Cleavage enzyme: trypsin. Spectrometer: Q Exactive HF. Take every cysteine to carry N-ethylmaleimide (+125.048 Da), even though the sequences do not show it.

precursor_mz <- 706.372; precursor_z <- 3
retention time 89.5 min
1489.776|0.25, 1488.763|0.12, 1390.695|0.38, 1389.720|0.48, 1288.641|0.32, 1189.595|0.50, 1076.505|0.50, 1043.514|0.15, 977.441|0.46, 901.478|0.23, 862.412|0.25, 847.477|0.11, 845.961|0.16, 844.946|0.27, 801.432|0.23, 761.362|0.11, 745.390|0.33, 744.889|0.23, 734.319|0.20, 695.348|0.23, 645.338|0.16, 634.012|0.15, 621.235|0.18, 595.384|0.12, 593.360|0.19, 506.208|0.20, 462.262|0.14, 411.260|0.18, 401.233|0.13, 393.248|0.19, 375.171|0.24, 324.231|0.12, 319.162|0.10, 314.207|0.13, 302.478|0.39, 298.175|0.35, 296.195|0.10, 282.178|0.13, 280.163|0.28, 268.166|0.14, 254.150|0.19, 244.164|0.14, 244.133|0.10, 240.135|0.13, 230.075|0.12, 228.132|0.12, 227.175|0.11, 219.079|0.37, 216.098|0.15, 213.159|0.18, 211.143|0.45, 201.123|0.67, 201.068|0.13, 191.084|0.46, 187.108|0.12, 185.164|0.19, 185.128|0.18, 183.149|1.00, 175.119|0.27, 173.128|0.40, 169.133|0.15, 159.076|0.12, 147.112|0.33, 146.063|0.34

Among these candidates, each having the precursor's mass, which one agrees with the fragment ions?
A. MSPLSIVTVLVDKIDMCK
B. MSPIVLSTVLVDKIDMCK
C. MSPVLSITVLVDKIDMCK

Answer: A
Matched b and y ions stand at 18 for A, 15 for B and 14 for C.

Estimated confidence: 99%
Peak labels:
1189.595,y9
1076.505,y8
1389.720,y11
977.441,y7
191.084,a2
219.079,b2
298.175,SPL internal
147.112,y1
745.390,y12++ isotope
1288.641,y10
280.163,SPL-H2O internal
844.946,y14++
862.412,y6
375.171,y2
744.889,y12++
695.348,y11++
801.432,y13++
901.478,y15++
734.319,y5
506.208,y3
411.260,PLSI internal
621.235,y4
201.068,b2-H2O
314.207,LSI internal
1488.763,y12
296.195,LSI-H2O internal